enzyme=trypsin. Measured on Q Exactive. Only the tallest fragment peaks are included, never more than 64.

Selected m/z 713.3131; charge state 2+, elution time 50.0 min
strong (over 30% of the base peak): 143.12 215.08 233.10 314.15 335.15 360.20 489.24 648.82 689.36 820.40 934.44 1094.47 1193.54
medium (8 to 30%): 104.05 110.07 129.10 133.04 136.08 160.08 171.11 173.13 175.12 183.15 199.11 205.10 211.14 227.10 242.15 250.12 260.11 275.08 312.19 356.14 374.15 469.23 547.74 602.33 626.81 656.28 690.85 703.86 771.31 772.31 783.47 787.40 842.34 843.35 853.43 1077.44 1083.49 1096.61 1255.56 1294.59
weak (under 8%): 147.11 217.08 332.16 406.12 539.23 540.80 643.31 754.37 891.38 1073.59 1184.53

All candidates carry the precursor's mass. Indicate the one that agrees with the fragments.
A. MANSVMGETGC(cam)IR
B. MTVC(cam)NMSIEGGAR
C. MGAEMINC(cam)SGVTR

Choose B, MTVC(cam)NMSIEGGAR. Matches among the b and y ions: 2 for A, 13 for B and 3 for C.

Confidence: 0.90
Assignments:
* 1094.47 = y10
* 689.36 = y7
* 934.44 = y9
* 215.08 = b2-H2O
* 820.40 = y8
* 233.10 = b2
* 314.15 = b3-H2O
* 360.20 = y4
* 1193.54 = y11
* 489.24 = y5
* 205.10 = a2
* 602.33 = y6
* 104.05 = immonium M
* 175.12 = y1
* 547.74 = y10 2+
* 260.11 = int. VC(cam)
* 275.08 = int. C(cam)N
* 133.04 = immonium C(cam)
* 1077.44 = y10-NH3
* 1294.59 = y12
* 374.15 = int. VC(cam)N
* 406.12 = int. C(cam)NM
* 539.23 = y10-NH3 2+
* 332.16 = b3